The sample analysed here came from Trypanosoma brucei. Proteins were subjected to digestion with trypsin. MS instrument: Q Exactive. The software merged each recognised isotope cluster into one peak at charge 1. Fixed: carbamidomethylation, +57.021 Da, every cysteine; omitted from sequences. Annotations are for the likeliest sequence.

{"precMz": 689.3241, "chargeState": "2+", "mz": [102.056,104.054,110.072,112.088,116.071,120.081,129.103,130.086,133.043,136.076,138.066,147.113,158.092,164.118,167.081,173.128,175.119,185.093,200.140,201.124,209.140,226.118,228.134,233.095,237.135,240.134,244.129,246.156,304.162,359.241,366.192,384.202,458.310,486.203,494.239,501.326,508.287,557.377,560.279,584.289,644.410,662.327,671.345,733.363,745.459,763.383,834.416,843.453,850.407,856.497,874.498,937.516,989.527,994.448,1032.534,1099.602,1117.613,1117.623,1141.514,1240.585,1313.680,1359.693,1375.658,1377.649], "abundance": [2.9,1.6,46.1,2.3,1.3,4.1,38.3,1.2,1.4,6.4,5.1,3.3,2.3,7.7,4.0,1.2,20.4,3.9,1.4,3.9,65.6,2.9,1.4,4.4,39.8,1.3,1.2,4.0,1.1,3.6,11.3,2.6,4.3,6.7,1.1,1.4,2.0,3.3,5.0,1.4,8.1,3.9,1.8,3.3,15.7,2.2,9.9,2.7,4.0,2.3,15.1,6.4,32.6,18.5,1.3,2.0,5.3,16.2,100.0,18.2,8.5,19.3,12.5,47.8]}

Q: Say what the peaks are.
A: imm(E) = 102.056, imm(H) = 110.072, imm(R-NH3) = 112.088, imm(F) = 120.081, imm(C(cam)) = 133.043, y1-NH3 = 158.092, y1 = 175.119, a2 = 209.140, b2 = 237.135, y2 = 304.162, b3-H2O = 366.192, b3 = 384.202, y5 = 662.327, y6 = 733.363, y7 = 834.416, y8 = 994.448, y9 = 1141.514, y10 = 1240.585, precursor = 1377.649

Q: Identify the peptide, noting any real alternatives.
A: HVFCTACVVER (almost certain)

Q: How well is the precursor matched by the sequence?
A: The calculated m/z comes out at 689.3237, for an error of +0.5 ppm.

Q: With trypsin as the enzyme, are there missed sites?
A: None present.

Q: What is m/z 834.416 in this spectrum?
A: m/z 834.416 is y7: the last 7 residues (TACVVER), charge 1+.